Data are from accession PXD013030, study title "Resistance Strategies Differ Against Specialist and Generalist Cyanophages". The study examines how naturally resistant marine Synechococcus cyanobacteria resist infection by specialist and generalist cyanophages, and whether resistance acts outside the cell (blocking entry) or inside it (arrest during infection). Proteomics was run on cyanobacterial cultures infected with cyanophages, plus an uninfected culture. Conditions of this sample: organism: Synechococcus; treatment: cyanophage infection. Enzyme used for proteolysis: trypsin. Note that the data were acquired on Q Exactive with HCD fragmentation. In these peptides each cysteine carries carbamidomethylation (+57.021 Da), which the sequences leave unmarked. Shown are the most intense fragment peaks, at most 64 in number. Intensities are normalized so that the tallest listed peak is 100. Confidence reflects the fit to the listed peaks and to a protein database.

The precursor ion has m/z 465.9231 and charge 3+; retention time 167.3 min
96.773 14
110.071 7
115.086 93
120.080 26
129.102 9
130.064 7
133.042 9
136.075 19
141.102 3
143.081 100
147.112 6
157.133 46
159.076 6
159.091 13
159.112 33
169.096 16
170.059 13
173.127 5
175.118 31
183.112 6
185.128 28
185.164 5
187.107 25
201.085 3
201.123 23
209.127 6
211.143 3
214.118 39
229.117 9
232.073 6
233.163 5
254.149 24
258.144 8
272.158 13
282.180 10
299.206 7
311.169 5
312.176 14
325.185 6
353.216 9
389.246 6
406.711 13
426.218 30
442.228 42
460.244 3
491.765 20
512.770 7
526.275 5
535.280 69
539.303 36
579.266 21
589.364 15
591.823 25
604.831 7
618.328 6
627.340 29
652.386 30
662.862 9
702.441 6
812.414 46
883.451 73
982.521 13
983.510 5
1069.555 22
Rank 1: AAALSVACLLNHR
How sure: firm
Share of listed intensity explained: 80% | Bond coverage: 12 of 12 | Precursor neutral mass: 1394.747 Da
Labelled peaks: imm. H = 110.07; a2 = 115.09; imm. C(cam) = 133.04; b2 = 143.08; internal AL-CO = 157.13; internal SV-CO = 159.11; internal SV-H2O = 169.10; internal LS-CO = 173.13; y1 = 175.12; internal LS-H2O = 183.11; internal AL = 185.13; internal SV = 187.11; internal LS = 201.12; b3 = 214.12; internal AC = 232.07; internal ALS-H2O = 254.15; internal SVA = 258.14; internal ALS = 272.16; y2 = 312.18; y6 2+ = 406.71; y3 = 426.22; y7 2+ = 442.23; parent-NH3 3+ = 460.24; y8 2+ = 491.77; y9-H2O 2+ = 526.28; y9 2+ = 535.28; y4 = 539.30; y10 2+ = 591.82; y11-H2O 2+ = 618.33; y11 2+ = 627.34; y5 = 652.39; y12 2+ = 662.86; y6 = 812.41; y7 = 883.45; y8 = 982.52; y9 = 1069.56